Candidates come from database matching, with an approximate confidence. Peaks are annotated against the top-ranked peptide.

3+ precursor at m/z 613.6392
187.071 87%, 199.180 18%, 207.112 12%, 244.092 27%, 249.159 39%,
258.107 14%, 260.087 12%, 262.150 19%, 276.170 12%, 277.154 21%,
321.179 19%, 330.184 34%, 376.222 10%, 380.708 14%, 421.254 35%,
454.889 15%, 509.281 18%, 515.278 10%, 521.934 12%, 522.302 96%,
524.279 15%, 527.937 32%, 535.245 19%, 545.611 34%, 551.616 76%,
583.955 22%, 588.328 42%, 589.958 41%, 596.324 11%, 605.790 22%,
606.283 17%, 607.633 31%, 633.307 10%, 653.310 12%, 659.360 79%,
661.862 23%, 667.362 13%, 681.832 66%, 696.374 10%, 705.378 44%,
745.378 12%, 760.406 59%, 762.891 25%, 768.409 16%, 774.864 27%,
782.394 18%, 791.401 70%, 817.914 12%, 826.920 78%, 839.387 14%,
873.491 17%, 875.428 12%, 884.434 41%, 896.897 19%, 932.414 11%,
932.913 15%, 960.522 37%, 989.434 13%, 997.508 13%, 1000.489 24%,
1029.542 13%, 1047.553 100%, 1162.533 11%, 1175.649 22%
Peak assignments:
  187.071 b2
  244.092 int. DAG
  258.107 b3
  260.087 int. GDS
  276.170 int. FK
  321.179 y5-H2O++
  330.184 y5++
  380.708 y6++
  421.254 y3
  515.278 y9-H2O++
  522.302 y4
  524.279 y9++
  527.937 y14+++
  551.616 y15+++
  588.328 y10++
  589.958 y16+++
  607.633 prec-H2O+++
  659.360 y5
  661.862 y11++
  696.374 y12-H2O++
  705.378 y12++
  760.406 y6
  762.891 y13++
  782.394 y14-H2O++
  791.401 y14++
  817.914 y15-H2O++
  826.920 y15++
  873.491 y7
  875.428 y16-H2O++
  884.434 y16++
  960.522 y8
  1029.542 y9-H2O
  1047.553 y9
  1162.533 b12-H2O
  1175.649 y10
Hits:
#1 ADAGDSFKSSLTHTFVR (confident, 99%)
Mods: none
Molecular formula: C80H123N23O27
Mass error: -0.1 ppm
Organism: Chaetomium thermophilum

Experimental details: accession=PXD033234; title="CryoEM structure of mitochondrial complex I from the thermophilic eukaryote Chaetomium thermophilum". Sample source (organism): Thermochaetoides thermophila. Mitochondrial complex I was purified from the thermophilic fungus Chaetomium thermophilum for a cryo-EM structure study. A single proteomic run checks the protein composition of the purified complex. Conditions of this sample: material: purified mitochondrial complex I. Digestion: trypsin. The instrument was Orbitrap Fusion Lumos, and the fragmentation method was HCD.